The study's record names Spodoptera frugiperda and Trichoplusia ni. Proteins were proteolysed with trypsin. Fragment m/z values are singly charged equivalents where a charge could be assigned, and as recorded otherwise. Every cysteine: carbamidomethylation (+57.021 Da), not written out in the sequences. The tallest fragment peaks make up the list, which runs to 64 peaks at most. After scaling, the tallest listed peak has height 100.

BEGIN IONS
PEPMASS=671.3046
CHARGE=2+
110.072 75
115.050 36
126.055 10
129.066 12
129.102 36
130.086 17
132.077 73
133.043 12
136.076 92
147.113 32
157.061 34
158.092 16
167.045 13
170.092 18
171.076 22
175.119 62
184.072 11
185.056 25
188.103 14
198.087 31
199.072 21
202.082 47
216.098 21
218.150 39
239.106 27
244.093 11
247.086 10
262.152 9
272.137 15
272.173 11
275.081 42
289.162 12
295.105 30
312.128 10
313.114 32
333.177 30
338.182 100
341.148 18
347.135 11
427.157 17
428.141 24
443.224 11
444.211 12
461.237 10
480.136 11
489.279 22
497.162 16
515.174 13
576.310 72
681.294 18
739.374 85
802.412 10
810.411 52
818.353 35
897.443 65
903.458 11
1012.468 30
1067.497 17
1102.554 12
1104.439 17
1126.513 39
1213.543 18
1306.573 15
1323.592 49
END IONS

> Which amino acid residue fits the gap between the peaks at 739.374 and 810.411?
gap=71.037; residue=alanine (A); residue mass=71.037

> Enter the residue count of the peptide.
The peptide is 12 residues long.

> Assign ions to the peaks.
y1 +R (175.119), y2 +N (289.162), y4 +SL (489.279), y5 +S (576.310), y6 +Y (739.374), y7 +A (810.411), y8 +S (897.443), y9 +D (1012.468), y10 +N (1126.513), y11 +S (1213.543), b2 +QS (216.098), y1-NH3 (158.092), y2-NH3 (272.137), b2-H2O (198.087), b2-NH3 (199.072), b3-H2O (312.128), b3-NH3 (313.114), b4-H2O (427.157), b4-NH3 (428.141), b5-NH3 (515.174), a2 (188.103), internal SN-H2O (184.072), internal SN (202.082), imm(Y) (136.076)

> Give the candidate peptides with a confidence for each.
QSNDSAYSSLNR, near certain

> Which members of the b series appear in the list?
b2.

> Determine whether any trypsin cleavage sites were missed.
There are none.

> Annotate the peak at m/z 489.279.
It is y4 at m/z 489.279: the last 4 residues (SLNR), charge 1+.

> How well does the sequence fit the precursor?
Expected m/z 671.3051; deviation -0.8 ppm.